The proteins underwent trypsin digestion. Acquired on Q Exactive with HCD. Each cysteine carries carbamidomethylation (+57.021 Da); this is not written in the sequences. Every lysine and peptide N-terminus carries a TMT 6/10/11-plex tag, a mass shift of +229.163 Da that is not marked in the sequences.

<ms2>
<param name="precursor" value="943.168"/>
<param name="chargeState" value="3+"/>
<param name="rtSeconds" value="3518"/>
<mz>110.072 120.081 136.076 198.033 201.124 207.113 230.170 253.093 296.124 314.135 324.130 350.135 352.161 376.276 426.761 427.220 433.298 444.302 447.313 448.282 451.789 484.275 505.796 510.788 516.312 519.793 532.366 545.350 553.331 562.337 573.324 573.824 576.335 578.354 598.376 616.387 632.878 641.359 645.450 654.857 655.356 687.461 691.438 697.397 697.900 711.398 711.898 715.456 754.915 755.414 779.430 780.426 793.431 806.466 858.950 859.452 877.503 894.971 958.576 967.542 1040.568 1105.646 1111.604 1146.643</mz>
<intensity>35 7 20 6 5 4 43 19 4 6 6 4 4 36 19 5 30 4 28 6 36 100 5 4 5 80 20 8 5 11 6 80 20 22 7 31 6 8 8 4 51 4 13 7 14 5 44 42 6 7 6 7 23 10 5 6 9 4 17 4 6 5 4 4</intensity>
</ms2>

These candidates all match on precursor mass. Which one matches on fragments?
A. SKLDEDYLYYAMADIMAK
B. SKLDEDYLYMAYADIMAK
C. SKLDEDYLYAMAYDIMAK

The answer is B.

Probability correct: 99%
Annotated peaks: 573.824 b6^2, 655.356 b7^2, 711.898 b8^2, 230.170 whole tag, 451.789 b4^2, 376.276 y1, 447.313 y2, 793.431 b9^2, 578.354 y3, 136.076 immonium Y, 691.438 y4, 806.466 y5, 877.503 y6, 1040.568 y7, 859.452 b10^2 iso1, 858.950 b10^2, 516.312 b5^2, 1111.604 y8, 350.135 internal YAD, 1146.643 b6